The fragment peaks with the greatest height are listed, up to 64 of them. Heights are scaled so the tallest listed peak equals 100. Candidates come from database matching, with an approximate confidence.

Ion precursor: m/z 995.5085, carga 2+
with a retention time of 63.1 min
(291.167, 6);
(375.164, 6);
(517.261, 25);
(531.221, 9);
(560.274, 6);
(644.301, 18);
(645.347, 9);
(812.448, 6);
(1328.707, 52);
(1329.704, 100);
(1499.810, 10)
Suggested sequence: EGSFAGLPGSISEIKPESGK
Confidence: about even, 60%
Measured neutral mass: 1989.002 Da
Fragment assignments: 291.167 is y3 | 517.261 is y5 | 531.221 is b6-H2O | 644.301 is b7-H2O | 645.347 is y6 | 1328.707 is y13

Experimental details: The sample was taken from Microbacterium sp. Recorded for this sample: strain: HG3. Proteins were digested with trypsin. The experiment used Q Exactive HF as its mass spectrometer.